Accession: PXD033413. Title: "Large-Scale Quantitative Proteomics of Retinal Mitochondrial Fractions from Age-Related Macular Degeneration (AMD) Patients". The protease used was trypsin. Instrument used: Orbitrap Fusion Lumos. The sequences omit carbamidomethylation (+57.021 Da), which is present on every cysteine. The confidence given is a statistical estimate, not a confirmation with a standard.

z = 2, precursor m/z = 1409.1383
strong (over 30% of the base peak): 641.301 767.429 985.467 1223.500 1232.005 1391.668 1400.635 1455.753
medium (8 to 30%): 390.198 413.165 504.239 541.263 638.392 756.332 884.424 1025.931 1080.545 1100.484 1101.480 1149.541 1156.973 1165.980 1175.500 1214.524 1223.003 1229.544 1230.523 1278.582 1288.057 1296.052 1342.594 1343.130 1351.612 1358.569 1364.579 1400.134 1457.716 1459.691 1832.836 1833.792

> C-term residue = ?
Residue: aspartate (D).

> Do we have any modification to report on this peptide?
No reportable modification.

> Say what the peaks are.
390.198,y3
504.239,y4
641.301,y5
756.332,y6
884.424,y7
985.467,y8
1100.484,y9
1229.544,y10
1358.569,y11
1025.931,y17²⁺
1232.005,y21²⁺
1296.052,y22²⁺
638.392,b6
767.429,b7
1080.545,b10
1459.691,b13
1832.836,b16
1214.524,b21²⁺
1278.582,b22²⁺
1342.594,b23²⁺
1223.003,y21-H2O²⁺
1223.500,y21-NH3²⁺
1400.134,precursor-H2O²⁺
1400.635,precursor-NH3²⁺
413.165,int(PGEE)
1101.480,y9+i

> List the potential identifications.
LLKPGEEPSEYTDEEDTKDHNKQD
Probability correct: 0.99

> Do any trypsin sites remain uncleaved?
Number missed: 2, directly after K18 and K22.